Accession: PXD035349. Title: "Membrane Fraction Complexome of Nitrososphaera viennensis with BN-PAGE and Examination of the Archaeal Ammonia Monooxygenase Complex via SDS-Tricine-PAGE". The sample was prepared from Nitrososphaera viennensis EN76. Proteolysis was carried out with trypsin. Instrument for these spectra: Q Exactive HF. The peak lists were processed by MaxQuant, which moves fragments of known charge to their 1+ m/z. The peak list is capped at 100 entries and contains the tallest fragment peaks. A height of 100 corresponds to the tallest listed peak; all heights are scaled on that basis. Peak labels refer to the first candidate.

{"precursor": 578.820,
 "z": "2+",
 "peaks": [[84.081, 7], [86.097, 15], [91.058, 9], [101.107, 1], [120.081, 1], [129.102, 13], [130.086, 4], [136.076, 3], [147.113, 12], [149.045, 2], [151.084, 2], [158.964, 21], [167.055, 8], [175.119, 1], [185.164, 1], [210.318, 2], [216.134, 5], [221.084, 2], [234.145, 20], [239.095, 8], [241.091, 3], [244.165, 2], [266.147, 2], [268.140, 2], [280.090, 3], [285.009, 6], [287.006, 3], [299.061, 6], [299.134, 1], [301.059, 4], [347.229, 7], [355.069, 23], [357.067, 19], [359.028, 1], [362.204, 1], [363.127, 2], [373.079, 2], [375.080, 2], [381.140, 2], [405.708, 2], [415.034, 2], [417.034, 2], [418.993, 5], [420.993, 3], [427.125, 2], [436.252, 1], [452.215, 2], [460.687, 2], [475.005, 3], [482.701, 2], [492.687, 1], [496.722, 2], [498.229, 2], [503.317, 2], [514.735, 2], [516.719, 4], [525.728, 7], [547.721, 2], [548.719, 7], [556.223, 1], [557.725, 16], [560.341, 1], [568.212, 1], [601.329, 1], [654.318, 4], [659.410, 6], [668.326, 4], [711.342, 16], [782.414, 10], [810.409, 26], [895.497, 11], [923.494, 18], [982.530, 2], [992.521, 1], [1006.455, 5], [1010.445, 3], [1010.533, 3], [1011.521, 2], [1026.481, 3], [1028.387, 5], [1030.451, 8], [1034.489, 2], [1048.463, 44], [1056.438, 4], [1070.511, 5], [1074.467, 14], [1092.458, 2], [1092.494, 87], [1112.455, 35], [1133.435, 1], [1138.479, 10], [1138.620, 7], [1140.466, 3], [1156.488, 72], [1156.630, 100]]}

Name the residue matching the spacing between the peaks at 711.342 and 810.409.
Difference 99.067, in line with valine (V) (residue mass 99.068).

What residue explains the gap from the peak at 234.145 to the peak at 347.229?
gap=113.084; residue=leucine or isoleucine (L/I); residue mass=113.084

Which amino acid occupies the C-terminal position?
Lysine (K)

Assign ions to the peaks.
y1 +K (147.113), y2 +S (234.145), y3 +L (347.229), y5 +GV (503.317), y7 +GV (659.410), b2 +(-17.03)-QR (268.140), b4 +TE (498.229), b6 +GV (654.318), b7 +G (711.342), b8 +V (810.409), b8^2 (405.708), b9 +L (923.494), b10 +S (1010.533), y1-H2O (129.102), y1-NH3 (130.086), y2-H2O (216.134), y9-H2O^2 (436.252), b10-H2O (992.521), a8 (782.414), a9 (895.497), a10 (982.530), prec (1156.630), immonium K-NH3 (84.081), immonium L/I (86.097), immonium K (101.107)

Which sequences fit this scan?
(-17.03)-QRTEGVGVLSK
Confidence: very strong
Next best: n/a

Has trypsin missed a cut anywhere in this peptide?
Yes: after R2 (1 in all).

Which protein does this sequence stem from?
NADH-quinone oxidoreductase subunit D (nuoD, A0A060HPD0), residues 217 to 227.